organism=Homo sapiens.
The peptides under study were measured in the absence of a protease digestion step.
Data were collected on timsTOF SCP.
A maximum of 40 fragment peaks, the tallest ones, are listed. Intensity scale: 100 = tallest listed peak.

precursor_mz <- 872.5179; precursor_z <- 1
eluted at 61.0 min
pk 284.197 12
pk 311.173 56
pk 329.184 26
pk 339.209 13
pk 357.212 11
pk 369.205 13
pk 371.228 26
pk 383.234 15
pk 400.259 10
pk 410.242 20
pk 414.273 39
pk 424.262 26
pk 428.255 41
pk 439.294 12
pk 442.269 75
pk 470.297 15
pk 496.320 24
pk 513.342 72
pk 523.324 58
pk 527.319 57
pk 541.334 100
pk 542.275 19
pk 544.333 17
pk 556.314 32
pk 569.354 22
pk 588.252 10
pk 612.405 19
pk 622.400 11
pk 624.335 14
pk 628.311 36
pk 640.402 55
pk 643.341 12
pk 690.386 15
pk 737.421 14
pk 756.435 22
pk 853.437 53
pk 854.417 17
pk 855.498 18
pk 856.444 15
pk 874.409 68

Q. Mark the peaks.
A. 544.33 -> y5 | 329.18 -> b4 | 442.27 -> b5 | 541.33 -> b6 | 640.40 -> b7 | 311.17 -> b4-H2O | 523.32 -> b6-H2O | 737.42 -> b8-H2O | 414.27 -> a5 | 513.34 -> a6 | 612.41 -> a7 | 284.20 -> internal ALV | 371.23 -> internal SALV

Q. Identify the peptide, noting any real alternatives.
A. GLSALVVDV
How sure: 95%
Could also be: none close

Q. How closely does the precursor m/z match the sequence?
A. That is an error of +10.5 ppm, since the calculated m/z is 872.5088.

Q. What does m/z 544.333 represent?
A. m/z 544.333 represents y5, namely the last 5 residues (LVVDV), charge 1+.

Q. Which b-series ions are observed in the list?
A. b4, b5, b6 and b7.

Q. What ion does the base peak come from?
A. The peak at m/z 541.334 comes from b6, that is, the first 6 residues (GLSALV), charge 1+.